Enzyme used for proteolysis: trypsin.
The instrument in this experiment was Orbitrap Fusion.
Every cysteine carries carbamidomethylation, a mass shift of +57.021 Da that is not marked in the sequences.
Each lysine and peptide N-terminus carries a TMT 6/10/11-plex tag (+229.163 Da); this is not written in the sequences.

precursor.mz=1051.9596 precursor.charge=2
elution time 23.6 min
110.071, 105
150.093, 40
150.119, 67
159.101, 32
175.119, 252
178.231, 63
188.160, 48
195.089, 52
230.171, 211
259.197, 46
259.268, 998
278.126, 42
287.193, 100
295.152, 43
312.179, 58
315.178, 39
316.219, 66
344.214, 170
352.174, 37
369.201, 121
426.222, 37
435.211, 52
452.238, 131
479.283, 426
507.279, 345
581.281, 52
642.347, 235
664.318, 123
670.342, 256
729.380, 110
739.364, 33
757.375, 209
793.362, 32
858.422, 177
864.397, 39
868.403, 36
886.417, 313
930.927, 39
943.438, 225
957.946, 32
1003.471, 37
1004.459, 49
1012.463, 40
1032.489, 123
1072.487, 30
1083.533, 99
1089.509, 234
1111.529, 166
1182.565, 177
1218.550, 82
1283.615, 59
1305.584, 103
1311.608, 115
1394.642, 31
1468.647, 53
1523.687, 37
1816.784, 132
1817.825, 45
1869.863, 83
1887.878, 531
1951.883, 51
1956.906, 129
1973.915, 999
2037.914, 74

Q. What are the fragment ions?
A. 175.12 y1 | 312.18 y2 | 369.20 y3 | 287.19 b1 | 344.21 b2 | 507.28 b3 | 670.34 b4 | 757.38 b5 | 886.42 b6 | 943.44 b7 | 1111.53 b9 | 1182.57 b10 | 1311.61 b11 | 295.15 y2-NH3 | 352.17 y3-NH3 | 452.24 y4-CH4SO | 581.28 y5-CH4SO | 739.36 b5-H2O | 868.40 b6-H2O | 1394.64 b12-CH4SO | 1523.69 b13-CH4SO | 259.20 a1 | 316.22 a2 | 479.28 a3 | 642.35 a4 | 729.38 a5 | 858.42 a6 | 1083.53 a9 | 1283.62 a11 | 110.07 imm(H) | 230.17 tag ion

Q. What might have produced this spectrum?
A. {"GGYYSEGPAAEM[+15.9949]EM[+15.9949]GHR": 0.99}

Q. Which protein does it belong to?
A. FMN-dependent NADH:quinone oxidoreductase 2 (azoR2, O32224), residues 148 to 164.

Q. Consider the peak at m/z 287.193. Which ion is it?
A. The signal at m/z 287.193 is annotated b1: the first residue (G), charge 1+.